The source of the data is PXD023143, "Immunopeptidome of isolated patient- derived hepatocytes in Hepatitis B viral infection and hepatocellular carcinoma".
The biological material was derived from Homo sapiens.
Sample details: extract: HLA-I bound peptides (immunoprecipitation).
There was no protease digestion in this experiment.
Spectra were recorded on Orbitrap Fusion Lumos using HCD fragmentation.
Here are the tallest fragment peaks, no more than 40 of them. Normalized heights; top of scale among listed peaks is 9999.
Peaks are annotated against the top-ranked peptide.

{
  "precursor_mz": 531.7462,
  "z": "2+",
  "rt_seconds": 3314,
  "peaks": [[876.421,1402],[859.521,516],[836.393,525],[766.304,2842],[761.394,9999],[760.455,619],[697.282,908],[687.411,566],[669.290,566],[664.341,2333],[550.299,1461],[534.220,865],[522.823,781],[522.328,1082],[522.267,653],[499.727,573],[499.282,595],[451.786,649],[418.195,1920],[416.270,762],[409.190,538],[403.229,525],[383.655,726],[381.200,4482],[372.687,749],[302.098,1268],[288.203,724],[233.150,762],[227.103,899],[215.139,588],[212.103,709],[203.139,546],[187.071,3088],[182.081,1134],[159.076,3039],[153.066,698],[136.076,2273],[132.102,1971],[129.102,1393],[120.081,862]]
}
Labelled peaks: 132.102 = y1+ +L; 288.203 = y2+ +R; 403.229 = y3+ +D; 550.299 = y4+ +F; 664.341 = y5+ +N; 761.394 = y6+ +P; 381.200 = y6++; 876.421 = y7+ +D; 187.071 = b2+ +DA; 302.098 = b3+ +D; 372.687 = y6-NH3++; 159.076 = a2+; 212.103 = internal-PN; 120.081 = Imm-F
Plausible peptides:
1. DADPNFDRL, 99%
Monoisotopic mass: 1061.4778 Da
Share of listed intensity explained: 58%
Bonds covered: 7 of 8
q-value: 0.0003
Species: Homo sapiens
Order not shown by the fragments: D1-A2